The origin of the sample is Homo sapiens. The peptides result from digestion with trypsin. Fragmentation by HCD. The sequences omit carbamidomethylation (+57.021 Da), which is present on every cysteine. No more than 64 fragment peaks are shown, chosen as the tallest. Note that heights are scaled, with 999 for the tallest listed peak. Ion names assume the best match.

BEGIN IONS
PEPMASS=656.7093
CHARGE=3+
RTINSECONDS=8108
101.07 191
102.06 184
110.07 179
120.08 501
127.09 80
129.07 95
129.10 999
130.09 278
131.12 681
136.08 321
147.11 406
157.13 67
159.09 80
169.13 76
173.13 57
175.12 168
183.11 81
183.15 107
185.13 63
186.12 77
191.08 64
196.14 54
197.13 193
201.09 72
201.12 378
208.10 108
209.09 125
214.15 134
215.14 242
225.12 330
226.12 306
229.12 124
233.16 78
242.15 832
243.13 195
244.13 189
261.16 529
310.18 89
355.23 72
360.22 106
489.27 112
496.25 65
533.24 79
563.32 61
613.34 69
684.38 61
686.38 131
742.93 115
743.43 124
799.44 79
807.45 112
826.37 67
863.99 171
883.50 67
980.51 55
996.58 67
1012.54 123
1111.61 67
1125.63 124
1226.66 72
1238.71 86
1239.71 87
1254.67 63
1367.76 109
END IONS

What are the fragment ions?
101.07 = imm Q, 102.06 = imm E, 129.10 = y1-H2O, 130.09 = y1-NH3, 147.11 = y1, 214.15 = a2, 225.12 = b2-NH3, 242.15 = b2, 244.13 = y2-NH3, 261.16 = y2, 355.23 = b3, 360.22 = y3, 489.27 = y4, 686.38 = y12^2+, 742.93 = y13^2+, 743.43 = y13^2+ 13C, 807.45 = y14^2+, 863.99 = y15^2+

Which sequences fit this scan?
LQIEIGKLRAELDEVNK (99%)

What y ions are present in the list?
y1, y2, y3, y4, y12, y13, y14 and y15.

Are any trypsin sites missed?
missed=2; after K7 and R9.

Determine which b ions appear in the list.
b2 and b3.